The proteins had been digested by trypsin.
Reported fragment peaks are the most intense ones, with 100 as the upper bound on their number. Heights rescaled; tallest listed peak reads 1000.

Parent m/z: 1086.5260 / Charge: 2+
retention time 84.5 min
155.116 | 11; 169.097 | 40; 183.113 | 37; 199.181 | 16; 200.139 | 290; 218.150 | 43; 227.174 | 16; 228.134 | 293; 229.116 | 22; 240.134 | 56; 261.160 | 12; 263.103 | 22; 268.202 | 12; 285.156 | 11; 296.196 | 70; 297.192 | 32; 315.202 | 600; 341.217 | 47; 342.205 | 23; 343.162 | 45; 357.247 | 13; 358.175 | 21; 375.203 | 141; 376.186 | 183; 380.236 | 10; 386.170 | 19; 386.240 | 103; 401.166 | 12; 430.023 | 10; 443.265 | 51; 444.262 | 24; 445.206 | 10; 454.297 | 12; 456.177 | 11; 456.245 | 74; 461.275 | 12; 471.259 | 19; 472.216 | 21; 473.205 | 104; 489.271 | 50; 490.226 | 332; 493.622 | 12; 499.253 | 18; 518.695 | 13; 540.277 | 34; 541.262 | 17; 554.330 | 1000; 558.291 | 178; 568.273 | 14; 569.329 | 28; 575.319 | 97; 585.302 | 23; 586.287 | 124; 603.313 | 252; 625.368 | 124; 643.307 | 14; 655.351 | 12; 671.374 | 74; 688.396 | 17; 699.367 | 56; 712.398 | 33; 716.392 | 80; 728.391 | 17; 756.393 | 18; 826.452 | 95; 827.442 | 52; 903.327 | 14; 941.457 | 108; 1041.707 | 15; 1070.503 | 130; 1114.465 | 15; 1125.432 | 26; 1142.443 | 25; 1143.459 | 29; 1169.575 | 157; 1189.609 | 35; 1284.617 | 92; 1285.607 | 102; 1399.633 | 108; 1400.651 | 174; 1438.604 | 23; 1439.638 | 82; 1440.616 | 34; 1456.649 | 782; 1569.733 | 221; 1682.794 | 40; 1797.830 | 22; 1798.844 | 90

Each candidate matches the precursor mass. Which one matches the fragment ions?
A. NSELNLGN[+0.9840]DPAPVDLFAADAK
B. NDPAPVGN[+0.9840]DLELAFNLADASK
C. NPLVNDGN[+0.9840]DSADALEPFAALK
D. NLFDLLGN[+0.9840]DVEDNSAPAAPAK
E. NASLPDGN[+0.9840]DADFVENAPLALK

NLFDLLGN[+0.9840]DVEDNSAPAAPAK (D). Tally of matched b and y ions: 1 for A, 0 for B, 0 for C, 22 for D and 0 for E.

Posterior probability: 95%
Peak annotations:
ion	m/z
y(6)	554.330
y(15)	1456.649
y(3)	315.202
b(4)	490.226
b(2)	228.134
a(2)	200.139
b(5)	603.313
y(16)	1569.733
int. LFD	376.186
y(12)	1169.575
b(3)	375.203
y(11)	1070.503
y(7)	625.368
b(5)-NH3	586.287
y(10)	941.457
y(14)	1399.633
b(4)-NH3	473.205
y(4)	386.240
a(5)	575.319
y(9)	826.452
y(13)	1284.617
y(15)-NH3	1439.638
b(6)	716.392
int. APA	240.134
b(6)-NH3	699.367
int. LFDL	489.271
y(2)	218.150
y(17)	1682.794
int. AP	169.097
y(8)	712.398
y(3)-H2O	297.192
y(12)++	585.302
int. DLL	342.205
y(18)	1797.830
int. DL	229.116
int. FD	263.103
b(3)-NH3	358.175
b(4)-H2O	472.216
b(7)-NH3	756.393
int. LL-CO	199.181
int. LL	227.174
int. LGN[+0.9840]D	401.166
int. LF	261.160